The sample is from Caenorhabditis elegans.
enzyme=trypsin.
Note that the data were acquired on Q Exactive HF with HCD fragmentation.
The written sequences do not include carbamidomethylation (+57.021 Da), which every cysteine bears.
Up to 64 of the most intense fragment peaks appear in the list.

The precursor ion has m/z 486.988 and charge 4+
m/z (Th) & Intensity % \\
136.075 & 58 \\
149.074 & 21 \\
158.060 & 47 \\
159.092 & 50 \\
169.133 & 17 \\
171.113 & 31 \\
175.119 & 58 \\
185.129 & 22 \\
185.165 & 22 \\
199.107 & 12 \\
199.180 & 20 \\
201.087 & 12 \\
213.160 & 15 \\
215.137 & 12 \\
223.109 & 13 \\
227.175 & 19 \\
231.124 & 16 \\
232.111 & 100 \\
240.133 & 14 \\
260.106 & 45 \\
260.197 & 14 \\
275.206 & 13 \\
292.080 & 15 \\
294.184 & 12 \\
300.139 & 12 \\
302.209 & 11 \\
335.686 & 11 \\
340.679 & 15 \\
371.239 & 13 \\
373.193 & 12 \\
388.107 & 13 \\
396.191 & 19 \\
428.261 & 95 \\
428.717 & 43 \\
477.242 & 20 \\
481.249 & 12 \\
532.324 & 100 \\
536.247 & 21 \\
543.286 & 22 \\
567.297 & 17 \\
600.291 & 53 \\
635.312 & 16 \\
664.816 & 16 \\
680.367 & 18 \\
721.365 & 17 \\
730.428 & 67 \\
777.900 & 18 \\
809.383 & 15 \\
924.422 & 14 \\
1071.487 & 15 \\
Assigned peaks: y1 (175.12), y3 (371.24), y4 (428.26), y5 (543.29), y6++ (340.68), y7 (809.38), y8 (924.42), y9 (1071.49), y9++ (536.25), y10++ (600.29), y11++ (664.82), y12++ (721.37), y12+++ (481.25), y13++ (777.90), b2 (292.08), y7-H2O++ (396.19), b7-H2O++ (428.72), int. CVL (373.19)
Candidate: MCVLLEKFDEHDGPVR - 0.99
Modified residues: only the fixed ones
Chemical formula: C84H133N23O26S2
Theoretical neutral mass: 1943.9234 Da
Explained intensity: 35%
Bonds covered: 13 of 15
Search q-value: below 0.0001
Precursor neutral mass: 1943.923 Da
Order not fixed by the main ion series: M1-C2, P14-V15